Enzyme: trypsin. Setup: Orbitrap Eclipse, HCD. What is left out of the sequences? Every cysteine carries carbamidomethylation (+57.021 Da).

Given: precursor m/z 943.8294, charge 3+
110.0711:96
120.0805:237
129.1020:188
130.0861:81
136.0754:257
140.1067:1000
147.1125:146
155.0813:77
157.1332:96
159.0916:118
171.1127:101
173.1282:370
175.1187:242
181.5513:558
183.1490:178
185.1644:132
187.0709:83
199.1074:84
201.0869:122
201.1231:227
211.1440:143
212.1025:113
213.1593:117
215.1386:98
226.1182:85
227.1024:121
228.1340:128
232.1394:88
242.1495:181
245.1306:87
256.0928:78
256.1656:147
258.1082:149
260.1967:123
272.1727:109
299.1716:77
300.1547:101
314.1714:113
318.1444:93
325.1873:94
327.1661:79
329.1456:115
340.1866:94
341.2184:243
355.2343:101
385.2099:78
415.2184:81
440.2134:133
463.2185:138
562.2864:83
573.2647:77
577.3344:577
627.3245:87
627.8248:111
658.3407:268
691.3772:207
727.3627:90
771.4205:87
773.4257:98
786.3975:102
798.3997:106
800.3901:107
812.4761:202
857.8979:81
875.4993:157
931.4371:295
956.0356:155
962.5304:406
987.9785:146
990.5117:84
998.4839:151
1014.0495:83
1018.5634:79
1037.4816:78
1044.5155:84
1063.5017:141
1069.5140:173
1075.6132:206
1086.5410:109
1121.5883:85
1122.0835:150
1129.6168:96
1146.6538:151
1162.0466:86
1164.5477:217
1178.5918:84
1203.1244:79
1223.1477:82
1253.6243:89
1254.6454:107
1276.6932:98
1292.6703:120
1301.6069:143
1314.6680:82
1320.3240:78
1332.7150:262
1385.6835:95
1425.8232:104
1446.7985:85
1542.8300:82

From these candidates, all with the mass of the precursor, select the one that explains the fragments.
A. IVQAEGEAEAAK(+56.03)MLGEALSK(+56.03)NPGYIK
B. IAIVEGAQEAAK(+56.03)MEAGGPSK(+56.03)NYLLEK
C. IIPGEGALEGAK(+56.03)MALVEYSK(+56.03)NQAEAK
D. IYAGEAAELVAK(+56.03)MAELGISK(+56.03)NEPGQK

Chosen: A (IVQAEGEAEAAK(+56.03)MLGEALSK(+56.03)NPGYIK). The counts of b and y ions that match are 16 for A, 2 for B, 2 for C and 1 for D.

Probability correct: 0.90
Fragment annotation:
147.1125	y1
260.1967	y2
577.3344	y5
691.3772	y6
875.4993	y7
962.5304	y8
1075.6132	y9
1146.6538	y10
1332.7150	y12
213.1593	b2
341.2184	b3
727.3627	b7
798.3997	b8
998.4839	b10
1069.5140	b11
627.3245	b12++
129.1020	y1-H2O
130.0861	y1-NH3
1129.6168	y10-NH3
185.1644	a2
258.1082	internal AEG
299.1716	internal VQA
300.1547	internal LGE
314.1714	internal EAL
318.1444	internal PGY
329.1456	internal QAE
136.0754	imm(Y)
627.8248	b12++ isotope